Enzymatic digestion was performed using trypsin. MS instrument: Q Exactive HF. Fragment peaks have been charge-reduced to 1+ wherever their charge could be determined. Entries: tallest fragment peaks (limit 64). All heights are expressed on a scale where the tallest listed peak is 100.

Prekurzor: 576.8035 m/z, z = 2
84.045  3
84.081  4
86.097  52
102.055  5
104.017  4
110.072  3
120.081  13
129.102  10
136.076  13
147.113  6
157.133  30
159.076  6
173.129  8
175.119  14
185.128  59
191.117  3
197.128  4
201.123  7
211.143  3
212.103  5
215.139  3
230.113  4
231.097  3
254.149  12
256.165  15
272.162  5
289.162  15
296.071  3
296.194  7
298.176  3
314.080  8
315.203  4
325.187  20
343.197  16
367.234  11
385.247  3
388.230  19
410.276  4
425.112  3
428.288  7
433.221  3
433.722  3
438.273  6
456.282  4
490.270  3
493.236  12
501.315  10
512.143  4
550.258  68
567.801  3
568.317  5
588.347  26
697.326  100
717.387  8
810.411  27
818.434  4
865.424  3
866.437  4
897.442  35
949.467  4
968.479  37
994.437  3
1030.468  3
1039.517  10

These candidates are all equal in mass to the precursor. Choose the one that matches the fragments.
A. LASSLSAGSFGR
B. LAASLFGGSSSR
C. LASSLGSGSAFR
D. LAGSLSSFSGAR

B, LAASLFGGSSSR.

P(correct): 0.99
Peaks accounted for: 175.119 y1, 493.236 y5, 550.258 y6, 697.326 y7, 810.411 y8, 897.442 y9, 968.479 y10, 1039.517 y11, 185.128 b2, 256.165 b3, 343.197 b4, 456.282 b5, 717.387 b8, 325.187 b4-H2O, 438.273 b5-H2O, 157.133 a2, 315.203 a4, 428.288 a5, 567.801 precursor-H2O++, 159.076 int. AS, 173.129 int. SL-CO, 201.123 int. SL, 212.103 int. AAS-H2O, 230.113 int. AAS, 254.149 int. ASL-H2O, 272.162 int. ASL, 86.097 Imm-L/I, 120.081 Imm-F